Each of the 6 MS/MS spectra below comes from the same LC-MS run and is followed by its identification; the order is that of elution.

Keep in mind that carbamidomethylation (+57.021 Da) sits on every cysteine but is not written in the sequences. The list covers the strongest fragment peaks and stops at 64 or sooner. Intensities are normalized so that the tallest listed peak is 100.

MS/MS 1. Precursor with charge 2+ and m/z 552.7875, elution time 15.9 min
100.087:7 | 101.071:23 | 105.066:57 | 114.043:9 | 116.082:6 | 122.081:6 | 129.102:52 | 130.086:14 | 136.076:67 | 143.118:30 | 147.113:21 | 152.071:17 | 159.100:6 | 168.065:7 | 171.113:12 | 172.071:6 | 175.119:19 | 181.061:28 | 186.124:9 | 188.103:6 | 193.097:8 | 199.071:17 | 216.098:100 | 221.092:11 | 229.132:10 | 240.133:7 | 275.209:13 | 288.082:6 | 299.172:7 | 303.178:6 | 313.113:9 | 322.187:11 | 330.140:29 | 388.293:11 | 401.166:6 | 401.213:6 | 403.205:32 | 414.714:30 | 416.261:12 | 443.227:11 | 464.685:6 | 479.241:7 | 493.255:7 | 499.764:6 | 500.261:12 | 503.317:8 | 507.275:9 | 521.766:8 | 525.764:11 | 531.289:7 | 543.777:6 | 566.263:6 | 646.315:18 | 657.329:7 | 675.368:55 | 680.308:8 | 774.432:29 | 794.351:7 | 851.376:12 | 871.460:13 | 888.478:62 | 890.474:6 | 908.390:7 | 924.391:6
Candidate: SQNVGDDLKK picked at isotope +1 [99%]
Peak labels: 216.098 (b(2)); 888.478 (y(8)); 675.368 (y(6)); 129.102 (y(1)-H2O); 330.140 (b(3)); 774.432 (y(7)); 101.071 (Q immonium); 147.113 (y(1)); 199.071 (b(2)-NH3); 130.086 (y(1)-NH3); 871.460 (y(8)-NH3); 275.209 (y(2)); 500.261 (y(9)-NH3++); 388.293 (y(3)); 313.113 (b(3)-NH3); 503.317 (y(4)); 479.241 (b(9)++); 188.103 (a(2)); 543.777 (p-NH3++); 401.166 (int. GDDL); 499.764 (y(9)-H2O++); 288.082 (int. GDD)

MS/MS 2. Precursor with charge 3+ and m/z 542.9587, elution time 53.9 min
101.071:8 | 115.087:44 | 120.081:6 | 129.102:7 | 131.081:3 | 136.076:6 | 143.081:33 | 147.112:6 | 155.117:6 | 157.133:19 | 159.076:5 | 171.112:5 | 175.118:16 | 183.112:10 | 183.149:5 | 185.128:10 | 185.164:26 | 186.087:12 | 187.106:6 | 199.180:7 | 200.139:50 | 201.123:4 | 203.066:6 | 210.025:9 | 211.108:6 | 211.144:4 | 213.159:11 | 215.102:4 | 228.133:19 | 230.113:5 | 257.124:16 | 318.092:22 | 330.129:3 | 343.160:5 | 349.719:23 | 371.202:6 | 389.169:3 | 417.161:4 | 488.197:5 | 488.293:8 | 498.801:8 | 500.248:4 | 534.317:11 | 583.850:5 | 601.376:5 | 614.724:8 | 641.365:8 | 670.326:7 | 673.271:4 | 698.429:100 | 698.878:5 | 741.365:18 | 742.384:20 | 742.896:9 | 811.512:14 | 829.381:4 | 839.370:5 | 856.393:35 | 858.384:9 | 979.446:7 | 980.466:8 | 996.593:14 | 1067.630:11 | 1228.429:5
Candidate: AASDDVAGQIPLANKR picked at isotope +1 [99%]
Peak labels: 698.429 (y(6)); 115.087 (a(2)); 143.081 (b(2)); 349.719 (y(6)++); 318.092 (int. SDD); 157.133 (int. LA-CO); 228.133 (int. VAG); 257.124 (int. AGQ); 175.118 (y(1)); 996.593 (y(9)); 811.512 (y(7)); 186.087 (int. GQ); 1067.630 (y(10)); 534.317 (y(10)++); 185.128 (int. LA); 101.071 (Q immonium); 498.801 (y(9)++); 641.365 (y(12)++); 488.293 (y(4)); 187.106 (int. DV-CO); 203.066 (int. SD); 343.160 (int. DVAG); 171.112 (int. VA); 601.376 (y(5)); 183.149 (int. IP-CO); 159.076 (int. AS); 698.878 (y(13)++); 583.850 (y(11)++); 230.113 (b(3)); 417.161 (int. SDDV); 211.144 (int. IP); 215.102 (int. DV); 330.129 (int. DDV); 131.081 (int. AS-CO)

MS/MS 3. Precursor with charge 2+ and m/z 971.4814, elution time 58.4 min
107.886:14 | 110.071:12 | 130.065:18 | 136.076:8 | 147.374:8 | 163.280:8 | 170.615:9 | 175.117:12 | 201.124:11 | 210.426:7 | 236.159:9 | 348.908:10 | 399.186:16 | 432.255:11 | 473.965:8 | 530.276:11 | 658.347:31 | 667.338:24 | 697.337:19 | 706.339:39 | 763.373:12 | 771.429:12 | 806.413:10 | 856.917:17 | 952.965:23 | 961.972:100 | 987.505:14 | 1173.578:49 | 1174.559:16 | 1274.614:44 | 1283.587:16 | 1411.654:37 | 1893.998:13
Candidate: EVTSLHTGESELPEGVTR picked at isotope +1 [99%]
Peak labels: 961.972 (p-H2O++); 1173.578 (y(11)); 1274.614 (y(12)); 706.339 (y(13)++); 1411.654 (y(13)); 658.347 (y(6)); 667.338 (b(6)); 697.337 (y(13)-H2O++); 856.917 (y(16)++); 399.186 (b(4)-H2O); 1283.587 (b(12)); 987.505 (y(9)); 771.429 (y(7)); 110.071 (H immonium); 175.117 (y(1)); 530.276 (b(5)); 432.255 (y(4)); 201.124 (a(2))

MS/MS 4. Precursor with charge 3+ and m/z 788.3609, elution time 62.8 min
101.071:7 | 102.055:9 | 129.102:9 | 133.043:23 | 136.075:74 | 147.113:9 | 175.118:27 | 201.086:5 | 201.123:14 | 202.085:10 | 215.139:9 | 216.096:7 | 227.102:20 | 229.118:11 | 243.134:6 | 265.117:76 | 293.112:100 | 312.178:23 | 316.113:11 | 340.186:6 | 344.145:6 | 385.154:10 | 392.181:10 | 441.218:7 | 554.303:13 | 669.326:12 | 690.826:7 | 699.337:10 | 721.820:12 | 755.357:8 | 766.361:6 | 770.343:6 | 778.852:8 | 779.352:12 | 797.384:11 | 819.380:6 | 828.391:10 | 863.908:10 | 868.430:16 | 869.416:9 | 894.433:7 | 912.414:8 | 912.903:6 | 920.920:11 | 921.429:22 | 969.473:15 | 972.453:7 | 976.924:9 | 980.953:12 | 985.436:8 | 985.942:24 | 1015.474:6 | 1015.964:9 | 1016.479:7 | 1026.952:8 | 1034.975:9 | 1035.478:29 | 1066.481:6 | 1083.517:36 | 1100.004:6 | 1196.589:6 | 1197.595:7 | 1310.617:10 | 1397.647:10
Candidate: YEVEDAEQSNINTAQDLEHR picked at isotope +2 [98%]
Peak labels: 293.112 (b(2)); 265.117 (a(2)); 136.075 (Y immonium); 1083.517 (y(9)); 1035.478 (y(18)++ 13C); 175.118 (y(1)); 985.942 (y(17)++ 13C); 312.178 (y(2)); 921.429 (y(16)++ 13C); 868.430 (y(7)); 969.473 (y(8)); 201.123 (int. EV-CO); 554.303 (y(4)); 669.326 (y(5)); 229.118 (int. EV); 797.384 (y(6)); 920.920 (y(16)++); 316.113 (int. EDA); 392.181 (b(3)); 699.337 (y(12)++); 976.924 (y(17)-NH3++); 1034.975 (y(18)++); 102.055 (E immonium); 215.139 (int. LE-CO); 912.414 (y(16)-NH3++); 985.436 (y(17)++); 101.071 (Q immonium); 690.826 (y(12)-NH3++); 441.218 (y(3)); 1197.595 (y(10) 13C); 216.096 (int. QS); 819.380 (y(14)-NH3++); 1066.481 (y(9)-NH3); 344.145 (int. VED); 243.134 (int. LE); 1196.589 (y(10)); 201.086 (int. AE)

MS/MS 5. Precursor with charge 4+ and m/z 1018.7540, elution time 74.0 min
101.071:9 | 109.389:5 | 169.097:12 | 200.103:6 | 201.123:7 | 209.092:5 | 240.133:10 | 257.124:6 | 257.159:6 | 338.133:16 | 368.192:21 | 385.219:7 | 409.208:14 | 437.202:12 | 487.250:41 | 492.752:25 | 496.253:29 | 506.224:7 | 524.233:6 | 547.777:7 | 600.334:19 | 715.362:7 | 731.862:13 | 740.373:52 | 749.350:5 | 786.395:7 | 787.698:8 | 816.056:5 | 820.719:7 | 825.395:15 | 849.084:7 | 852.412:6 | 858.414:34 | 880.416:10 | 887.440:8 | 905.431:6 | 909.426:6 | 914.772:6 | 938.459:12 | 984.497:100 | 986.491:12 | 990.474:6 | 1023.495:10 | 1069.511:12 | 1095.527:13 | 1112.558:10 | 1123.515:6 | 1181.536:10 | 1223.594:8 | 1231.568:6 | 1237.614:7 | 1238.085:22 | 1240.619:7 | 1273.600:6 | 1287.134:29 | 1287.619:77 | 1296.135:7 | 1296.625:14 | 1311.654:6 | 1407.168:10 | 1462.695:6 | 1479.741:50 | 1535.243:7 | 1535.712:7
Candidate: QPEVSASLDTSPEKHDEKDAVDIVPAAQQPTADLPQDK picked at isotope +2 [85%]
Peak labels: 984.497 (y(9)); 1287.619 (b(24)-NH3++); 740.373 (y(14)++); 1479.741 (y(14)); 487.250 (y(4)); 496.253 (int. PAAQQ); 1287.134 (b(24)-H2O++); 492.752 (y(9)++); 1238.085 (b(23)-NH3++); 368.192 (int. PAAQ); 600.334 (y(5)); 338.133 (b(3)-NH3); 1095.527 (b(31)+++); 731.862 (y(14)-NH3++); 437.202 (b(4)-NH3); 169.097 (int. PA); 1181.536 (b(22)-NH3++); 1112.558 (y(10)); 240.133 (int. PAA); 1407.168 (b(27)-NH3++); 101.071 (a(1)); 1223.594 (y(11)-NH3); 887.440 (y(8)); 715.362 (y(6)); 1296.135 (b(24)++); 201.123 (int. SL); 547.777 (y(10)-H2O++); 786.395 (y(7)); 1535.243 (b(29)-NH3++); 1240.619 (y(11)); 200.103 (int. AQ); 1311.654 (y(12)); 909.426 (b(9)-H2O); 524.233 (b(5)-NH3); 257.124 (int. QQ); 209.092 (b(2)-NH3)

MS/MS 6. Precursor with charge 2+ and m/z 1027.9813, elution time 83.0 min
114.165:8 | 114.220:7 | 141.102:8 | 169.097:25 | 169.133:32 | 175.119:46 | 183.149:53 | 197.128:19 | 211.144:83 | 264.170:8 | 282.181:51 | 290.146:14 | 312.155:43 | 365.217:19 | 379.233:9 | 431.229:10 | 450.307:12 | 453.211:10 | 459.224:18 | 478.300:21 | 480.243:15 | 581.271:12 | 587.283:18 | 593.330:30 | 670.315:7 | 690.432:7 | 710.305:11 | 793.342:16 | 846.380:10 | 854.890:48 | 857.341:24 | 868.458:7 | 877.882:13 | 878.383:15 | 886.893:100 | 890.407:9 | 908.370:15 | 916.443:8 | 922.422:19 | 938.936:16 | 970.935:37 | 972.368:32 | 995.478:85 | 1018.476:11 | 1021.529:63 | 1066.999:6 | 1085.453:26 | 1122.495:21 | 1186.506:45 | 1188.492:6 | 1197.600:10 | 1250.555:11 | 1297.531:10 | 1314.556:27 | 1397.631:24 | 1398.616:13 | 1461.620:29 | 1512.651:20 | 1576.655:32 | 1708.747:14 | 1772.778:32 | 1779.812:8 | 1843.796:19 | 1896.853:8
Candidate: LPAPVDFQTLDM[Oxidation]EQYDR picked at isotope +1 [99%]
Peak labels: 886.893 (y(14)++); 995.478 (p-CH4SO++); 211.144 (b(2)); 183.149 (a(2)); 282.181 (b(3)); 854.890 (y(14)-CH4SO++); 175.119 (y(1)); 1186.506 (y(9)); 312.155 (int. PVD); 970.935 (y(16)++); 972.368 (y(7)); 169.133 (int. PV-CO); 1772.778 (y(14)); 1576.655 (y(12)); 593.330 (b(6)); 1461.620 (y(11)); 1314.556 (y(10)); 1085.453 (y(8)); 169.097 (int. PA); 857.341 (y(6)); 1397.631 (y(11)-CH4SO); 478.300 (b(5)); 1512.651 (y(12)-CH4SO); 922.422 (y(15)++); 365.217 (int. PAPV); 197.128 (int. PV); 1843.796 (y(15)); 587.283 (int. PVDFQ); 459.224 (int. PVDF); 938.936 (y(16)-CH4SO++); 793.342 (y(6)-CH4SO); 908.370 (y(7)-CH4SO); 878.383 (y(14)-NH3++); 480.243 (int. PAPVD); 290.146 (y(2)); 877.882 (y(14)-H2O++); 581.271 (y(4)); 450.307 (a(5)); 710.305 (y(5)); 1250.555 (y(10)-CH4SO); 1018.476 (p-H2O++); 453.211 (y(3)); 1197.600 (b(11)); 1297.531 (y(10)-NH3); 890.407 (y(15)-CH4SO++); 379.233 (b(4)); 1779.812 (y(15)-CH4SO); 264.170 (b(3)-H2O); 141.102 (int. PA-CO); 868.458 (b(8))

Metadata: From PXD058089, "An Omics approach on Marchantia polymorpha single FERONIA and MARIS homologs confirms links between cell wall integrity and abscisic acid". Sample origin: Marchantia polymorpha. Experimental condition: run type: fraction series; material: thallus with rhizoids; pooled conditions: Tak-1, Tak-2, Mpfer-1, Mpmri-1; extract: strong cation exchange fractionation; fraction: SCX fraction 6. Peptides were generated by digestion with trypsin. Setup: Q Exactive Plus, HCD.